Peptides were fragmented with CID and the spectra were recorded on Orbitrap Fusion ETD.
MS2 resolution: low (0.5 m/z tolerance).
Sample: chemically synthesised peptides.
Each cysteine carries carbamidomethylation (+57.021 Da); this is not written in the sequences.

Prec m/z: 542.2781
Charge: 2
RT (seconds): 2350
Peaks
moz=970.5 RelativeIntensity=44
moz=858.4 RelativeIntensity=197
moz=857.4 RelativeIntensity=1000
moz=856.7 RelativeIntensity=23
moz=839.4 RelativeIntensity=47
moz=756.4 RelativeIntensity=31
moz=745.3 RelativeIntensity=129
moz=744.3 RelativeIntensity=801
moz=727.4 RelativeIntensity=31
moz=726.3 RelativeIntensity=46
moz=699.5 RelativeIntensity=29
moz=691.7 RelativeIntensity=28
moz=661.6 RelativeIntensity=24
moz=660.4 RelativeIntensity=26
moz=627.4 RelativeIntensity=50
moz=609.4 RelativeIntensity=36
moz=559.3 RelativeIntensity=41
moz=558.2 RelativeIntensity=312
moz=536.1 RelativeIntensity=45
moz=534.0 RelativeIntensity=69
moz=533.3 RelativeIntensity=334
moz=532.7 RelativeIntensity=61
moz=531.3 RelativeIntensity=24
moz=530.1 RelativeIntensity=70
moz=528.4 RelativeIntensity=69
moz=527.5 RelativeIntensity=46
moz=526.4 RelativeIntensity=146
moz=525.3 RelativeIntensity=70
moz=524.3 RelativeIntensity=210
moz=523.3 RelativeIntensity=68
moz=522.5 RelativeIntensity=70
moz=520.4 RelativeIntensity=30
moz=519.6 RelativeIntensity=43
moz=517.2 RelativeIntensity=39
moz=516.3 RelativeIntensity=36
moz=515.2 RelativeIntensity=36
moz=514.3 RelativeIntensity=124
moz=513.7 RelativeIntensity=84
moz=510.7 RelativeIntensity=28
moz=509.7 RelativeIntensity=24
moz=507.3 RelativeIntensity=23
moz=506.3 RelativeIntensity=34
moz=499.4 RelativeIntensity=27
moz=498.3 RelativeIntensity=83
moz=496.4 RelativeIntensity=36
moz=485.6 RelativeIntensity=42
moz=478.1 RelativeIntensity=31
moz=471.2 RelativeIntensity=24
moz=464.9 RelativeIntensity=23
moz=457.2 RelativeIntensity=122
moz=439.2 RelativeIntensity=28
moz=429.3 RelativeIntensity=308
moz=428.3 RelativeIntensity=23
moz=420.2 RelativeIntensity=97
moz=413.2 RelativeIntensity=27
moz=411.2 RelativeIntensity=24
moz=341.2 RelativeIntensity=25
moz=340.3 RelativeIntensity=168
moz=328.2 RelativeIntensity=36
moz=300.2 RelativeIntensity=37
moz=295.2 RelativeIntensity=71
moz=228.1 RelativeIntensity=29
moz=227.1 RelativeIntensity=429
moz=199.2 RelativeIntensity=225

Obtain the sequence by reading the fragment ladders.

The precursor ion (m/z 542.2781, charge 2+) has a neutral mass of 1082.542 Da.

Stepping through the y ions from the C-terminus, beginning from water plus a proton (19.018):
y? 328.2: +309.2 = a gap of unknown composition
y? 457.2: +129.0 = E
y? 558.2: +101.0 = T
y? 744.3: +186.1 = W
y? 857.4: +113.1 = L/I
y? 970.5: +113.1 = L/I
Subtracting the last y ion from MH+: 113.0 = L/I

Stepping through the b ions from the N-terminus, beginning from a proton (1.007):
b2 227.1: +226.1 = possibly E + P, or L/I + L/I
b3 340.3: +113.2 = L/I
b4 526.4: +186.1 = W
b5 627.4: +101.0 = T
b6 756.4: +129.0 = E
MH+ less water exceeds the last b ion by 309.1, corresponding to a gap of unknown composition

Sequence with mass gaps: LLLWTE[309.2]. L = Leu or Ile.

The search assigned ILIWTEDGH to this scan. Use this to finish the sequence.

Gap 309.2 -> DGH (309.107)
Peptide mass: 1082.540 Da (calculated).

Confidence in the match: 99%
Annotation: 328.2 is y3, 457.2 is y4, 558.2 is y5, 744.3 is y6, 857.4 is y7, 429.3 is y7²⁺, 970.5 is y8, 227.1 is b2, 340.3 is b3, 526.4 is b4, 627.4 is b5, 756.4 is b6, 439.2 is y4-H2O, 726.3 is y6-H2O, 839.4 is y7-H2O, 420.2 is y7-H2O²⁺, 609.4 is b5-H2O, 199.2 is a2, 498.3 is a4, 533.3 is precursor-H2O²⁺, 527.5 is b4 13C, 559.3 is y5 13C, 745.3 is y6 13C, 858.4 is y7 13C